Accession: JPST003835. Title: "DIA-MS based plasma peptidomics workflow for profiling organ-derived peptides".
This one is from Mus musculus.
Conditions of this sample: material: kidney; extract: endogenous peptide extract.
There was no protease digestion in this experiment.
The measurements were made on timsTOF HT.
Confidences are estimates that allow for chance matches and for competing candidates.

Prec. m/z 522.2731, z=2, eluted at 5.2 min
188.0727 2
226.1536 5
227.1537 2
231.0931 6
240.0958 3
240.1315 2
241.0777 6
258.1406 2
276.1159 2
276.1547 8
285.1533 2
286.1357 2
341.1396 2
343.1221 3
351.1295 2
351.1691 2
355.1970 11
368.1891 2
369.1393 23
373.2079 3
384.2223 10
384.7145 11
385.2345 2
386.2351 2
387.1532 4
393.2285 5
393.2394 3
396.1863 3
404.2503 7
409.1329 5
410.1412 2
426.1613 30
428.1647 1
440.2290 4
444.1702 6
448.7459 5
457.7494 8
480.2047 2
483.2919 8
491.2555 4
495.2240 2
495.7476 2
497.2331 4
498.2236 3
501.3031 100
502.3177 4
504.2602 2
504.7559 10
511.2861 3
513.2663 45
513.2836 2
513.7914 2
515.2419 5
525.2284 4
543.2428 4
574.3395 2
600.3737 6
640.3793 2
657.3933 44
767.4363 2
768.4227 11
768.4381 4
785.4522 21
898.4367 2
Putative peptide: EEQGVPKEK
Conf.: 0.99
PTMs: none
Calculated mass: 1042.5295 Da
Matched intensity: 80%
Bonds covered: 7 of 8
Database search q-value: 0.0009
Protein match: Methylmalonyl-CoA mutase, mitochondrial (Mmut, P16332)
Organism: Mus musculus
Order not fixed by the main ion series: E8-K9
Peak assignments:
y4: 501.30
p-H2O++: 513.27
y6: 657.39
b4-H2O: 426.16
b3-H2O: 369.14
y7: 785.45
y7-NH3++: 384.71
y7-NH3: 768.42
internal PKE: 355.20
y7-H2O++: 384.22
y4-H2O: 483.29
y2: 276.15
y8++: 457.75
y3: 404.25
y5: 600.37
b4: 444.17
a2: 231.09
b2-H2O: 241.08
internal PK: 226.15
y7++: 393.23
y8-H2O++: 448.75
b5: 543.24
b3: 387.15
b5-H2O: 525.23
y3-H2O: 386.24
internal QGV: 285.15
y2-H2O: 258.14
y7-H2O: 767.44